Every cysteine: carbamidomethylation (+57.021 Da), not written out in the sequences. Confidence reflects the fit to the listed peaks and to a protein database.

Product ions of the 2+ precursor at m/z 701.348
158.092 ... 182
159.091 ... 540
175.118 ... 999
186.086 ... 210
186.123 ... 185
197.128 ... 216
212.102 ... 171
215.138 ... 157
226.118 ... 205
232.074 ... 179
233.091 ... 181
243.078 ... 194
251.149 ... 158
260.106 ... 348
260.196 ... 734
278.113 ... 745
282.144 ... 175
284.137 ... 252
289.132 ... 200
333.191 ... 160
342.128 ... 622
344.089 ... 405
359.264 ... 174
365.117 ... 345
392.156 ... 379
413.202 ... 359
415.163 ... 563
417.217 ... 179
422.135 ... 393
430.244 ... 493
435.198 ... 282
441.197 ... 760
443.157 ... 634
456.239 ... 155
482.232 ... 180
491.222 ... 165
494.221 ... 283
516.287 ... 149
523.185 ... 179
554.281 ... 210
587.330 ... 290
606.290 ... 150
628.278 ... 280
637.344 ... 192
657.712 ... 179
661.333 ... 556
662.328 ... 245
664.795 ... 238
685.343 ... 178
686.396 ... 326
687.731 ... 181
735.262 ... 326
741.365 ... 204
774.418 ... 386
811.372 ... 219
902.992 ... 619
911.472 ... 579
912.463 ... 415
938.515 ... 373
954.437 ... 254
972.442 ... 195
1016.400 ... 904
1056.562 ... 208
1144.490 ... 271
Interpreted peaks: 159.091 -> W immonium, 260.106 -> b2-H2O, 278.113 -> b2, 333.191 -> y2, 392.156 -> b3, 430.244 -> y3, 456.239 -> y8²⁺, 491.222 -> b4, 554.281 -> y10-NH3²⁺, 628.278 -> b5, 661.333 -> y6, 741.365 -> b6, 774.418 -> y7, 811.372 -> b7-NH3, 911.472 -> y8, 954.437 -> b9-H2O, 972.442 -> b9
Best candidate: YNNVHISGSPWK (99%)
Modifications: none | Calculated monoisotopic mass: 1400.6837 Da | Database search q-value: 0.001 | Measured neutral mass: 1400.681 Da | Order not shown by the fragments: Y1-N2, S7-S9, W11-K12

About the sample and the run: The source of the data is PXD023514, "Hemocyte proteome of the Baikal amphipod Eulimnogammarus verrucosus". Descriptive proteome of circulating hemocytes from the Lake Baikal endemic amphipod Eulimnogammarus verrucosus, to catalogue hemocyte proteins including immune-related ones. Two protein extracts were prepared, one with and one without SDS to improve membrane protein recovery, each measured in three technical replicates. Recorded for this sample: organism: Eulimnogammarus verrucosus; material: hemocytes. enzyme=trypsin. The mass spectrometer used for acquisition was Q Exactive.